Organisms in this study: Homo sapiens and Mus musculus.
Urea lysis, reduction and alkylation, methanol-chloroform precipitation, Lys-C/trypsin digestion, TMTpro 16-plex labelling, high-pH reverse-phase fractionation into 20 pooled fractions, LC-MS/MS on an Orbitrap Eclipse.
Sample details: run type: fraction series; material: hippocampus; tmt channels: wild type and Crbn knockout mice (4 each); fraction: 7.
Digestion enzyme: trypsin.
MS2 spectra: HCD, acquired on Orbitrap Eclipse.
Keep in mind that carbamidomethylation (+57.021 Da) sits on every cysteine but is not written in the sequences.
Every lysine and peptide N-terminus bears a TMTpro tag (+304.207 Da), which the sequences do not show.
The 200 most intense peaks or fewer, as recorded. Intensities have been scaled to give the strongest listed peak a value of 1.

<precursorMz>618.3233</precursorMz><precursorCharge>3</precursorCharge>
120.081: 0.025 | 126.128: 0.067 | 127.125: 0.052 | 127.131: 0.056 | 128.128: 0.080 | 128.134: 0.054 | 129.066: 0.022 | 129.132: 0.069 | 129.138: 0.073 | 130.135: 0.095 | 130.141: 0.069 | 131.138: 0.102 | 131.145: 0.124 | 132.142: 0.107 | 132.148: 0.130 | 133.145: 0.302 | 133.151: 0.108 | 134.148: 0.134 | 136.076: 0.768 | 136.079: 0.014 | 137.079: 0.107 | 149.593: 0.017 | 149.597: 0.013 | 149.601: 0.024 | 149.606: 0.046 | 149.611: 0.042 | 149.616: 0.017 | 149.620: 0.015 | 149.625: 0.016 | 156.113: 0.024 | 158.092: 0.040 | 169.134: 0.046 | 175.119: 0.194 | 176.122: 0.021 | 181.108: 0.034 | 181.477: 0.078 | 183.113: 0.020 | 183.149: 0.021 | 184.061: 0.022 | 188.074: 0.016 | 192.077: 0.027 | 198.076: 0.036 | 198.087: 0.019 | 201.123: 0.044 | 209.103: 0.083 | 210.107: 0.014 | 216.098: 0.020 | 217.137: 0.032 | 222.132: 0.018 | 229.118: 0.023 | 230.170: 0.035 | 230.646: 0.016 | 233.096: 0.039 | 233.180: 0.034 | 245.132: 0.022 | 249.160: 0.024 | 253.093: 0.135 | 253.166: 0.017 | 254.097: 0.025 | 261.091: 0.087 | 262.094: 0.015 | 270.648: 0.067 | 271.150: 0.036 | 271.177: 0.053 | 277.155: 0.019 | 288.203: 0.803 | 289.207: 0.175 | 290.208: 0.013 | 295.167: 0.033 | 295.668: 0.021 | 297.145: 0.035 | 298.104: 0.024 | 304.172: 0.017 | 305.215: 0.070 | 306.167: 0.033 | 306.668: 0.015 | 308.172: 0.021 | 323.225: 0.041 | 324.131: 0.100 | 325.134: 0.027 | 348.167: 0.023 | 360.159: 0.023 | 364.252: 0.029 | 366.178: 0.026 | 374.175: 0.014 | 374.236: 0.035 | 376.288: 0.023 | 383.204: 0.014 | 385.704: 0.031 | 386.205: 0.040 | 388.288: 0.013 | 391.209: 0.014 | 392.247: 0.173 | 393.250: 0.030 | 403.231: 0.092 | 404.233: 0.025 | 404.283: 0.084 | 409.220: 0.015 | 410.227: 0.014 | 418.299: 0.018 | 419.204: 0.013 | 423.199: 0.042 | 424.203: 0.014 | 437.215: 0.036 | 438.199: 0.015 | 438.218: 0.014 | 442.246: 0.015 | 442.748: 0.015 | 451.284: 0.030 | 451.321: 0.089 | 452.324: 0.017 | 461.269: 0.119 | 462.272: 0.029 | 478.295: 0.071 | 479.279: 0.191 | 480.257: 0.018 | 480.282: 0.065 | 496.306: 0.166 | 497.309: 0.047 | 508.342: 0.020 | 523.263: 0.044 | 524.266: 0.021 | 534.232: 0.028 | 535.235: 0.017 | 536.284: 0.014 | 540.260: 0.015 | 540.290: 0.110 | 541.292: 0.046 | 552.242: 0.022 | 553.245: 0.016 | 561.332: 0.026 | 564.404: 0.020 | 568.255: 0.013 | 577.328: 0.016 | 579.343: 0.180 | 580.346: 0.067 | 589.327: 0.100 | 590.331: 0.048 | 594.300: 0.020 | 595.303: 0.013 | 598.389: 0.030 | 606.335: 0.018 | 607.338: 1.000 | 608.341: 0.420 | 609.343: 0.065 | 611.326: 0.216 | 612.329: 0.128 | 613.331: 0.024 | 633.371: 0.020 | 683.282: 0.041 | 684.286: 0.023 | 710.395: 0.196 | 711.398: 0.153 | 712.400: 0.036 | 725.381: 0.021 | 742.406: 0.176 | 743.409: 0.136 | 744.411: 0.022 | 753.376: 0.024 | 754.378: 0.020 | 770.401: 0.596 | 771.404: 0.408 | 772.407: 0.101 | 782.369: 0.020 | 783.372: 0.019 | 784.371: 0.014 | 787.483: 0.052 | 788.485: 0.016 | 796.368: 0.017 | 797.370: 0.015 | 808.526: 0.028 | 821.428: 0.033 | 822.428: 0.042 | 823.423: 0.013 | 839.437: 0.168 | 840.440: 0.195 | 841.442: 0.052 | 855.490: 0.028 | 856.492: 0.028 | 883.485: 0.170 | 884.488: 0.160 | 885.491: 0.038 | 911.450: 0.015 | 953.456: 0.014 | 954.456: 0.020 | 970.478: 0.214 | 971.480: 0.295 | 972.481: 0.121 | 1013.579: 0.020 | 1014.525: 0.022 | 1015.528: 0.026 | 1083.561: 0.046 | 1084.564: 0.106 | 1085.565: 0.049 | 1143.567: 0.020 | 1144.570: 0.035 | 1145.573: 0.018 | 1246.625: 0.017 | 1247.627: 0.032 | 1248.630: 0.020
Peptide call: SSQYLMEVAHDLR [confident]
Modifications: only the fixed ones
Bonds covered: 12 of 12
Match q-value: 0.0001
Species: Mus musculus
Precursor neutral mass: 1851.948 Da
Residues whose order the peaks leave open: none
Ion assignments: 126.128 reporter ion | 127.125 reporter ion | 127.131 reporter ion | 128.128 reporter ion | 128.134 reporter ion | 129.132 reporter ion | 129.138 reporter ion | 130.135 reporter ion | 130.141 reporter ion | 131.138 reporter ion | 131.145 reporter ion | 132.142 reporter ion | 132.148 reporter ion | 133.145 reporter ion | 133.151 reporter ion | 134.148 reporter ion | 136.076 imm. Y | 137.079 imm. Y isotope | 158.092 y1-17 | 175.119 y1 | 176.122 y1 isotope | 181.108 int AH-28 | 198.087 int SQ-18 | 201.123 int EV-28 | 209.103 int AH | 210.107 int AH isotope | 216.098 int SQ | 217.137 int LM-28 | 229.118 int EV | 233.096 int ME-28 | 245.132 int LM | 249.160 int YL-28 | 253.093 int HD | 254.097 int HD isotope | 261.091 int ME | 262.094 int ME isotope | 270.648 y4(2+) | 271.150 y4(2+) isotope | 271.177 y2-17 | 277.155 int YL | 288.203 y2 | 289.207 y2 isotope | 290.208 y2 2nd isotope | 305.215 cleaved tag | 306.167 y5(2+) | 306.668 y5(2+) isotope | 308.172 int VAH | 324.131 int AHD | 325.134 int AHD isotope | 360.159 int MEV | 364.252 a1 | 366.178 int HDL | 374.175 int LME | 386.205 y3-17 | 392.247 b1 | 393.250 b1 isotope | 403.231 y3 | 404.233 y3 isotope | 423.199 int VAHD | 424.203 int VAHD isotope | 437.215 int EVAH | 438.218 int EVAH isotope | 451.284 a2 | 461.269 b2-18 | 462.272 b2-18 isotope | 479.279 b2 | 480.282 b2 isotope | 523.263 y4-17 | 524.266 y4-17 isotope | 540.290 y4 | 541.292 y4 isotope | 579.343 a3 | 580.346 a3 isotope | 589.327 b3-18 | 590.331 b3-18 isotope | 594.300 y5-17 | 595.303 y5-17 isotope | 607.338 b3 | 608.341 b3 isotope | 609.343 b3 2nd isotope | 611.326 y5 | 612.329 y5 isotope | 613.331 y5 2nd isotope | 710.395 y6 | 711.398 y6 isotope | 712.400 y6 2nd isotope | 742.406 a4 | 743.409 a4 isotope | 744.411 a4 2nd isotope | 753.376 b4-17 | 754.378 b4-17 isotope | 770.401 b4 | 771.404 b4 isotope | 772.407 b4 2nd isotope | 821.428 y7-18 | 839.437 y7 | 855.490 a5 | 856.492 a5 isotope | 883.485 b5 | 884.488 b5 isotope | 885.491 b5 2nd isotope | 953.456 y8-17 | 970.478 y8 | 1014.525 b6 | 1015.528 b6 isotope | 1083.561 y9 | 1143.567 b7 | 1246.625 y10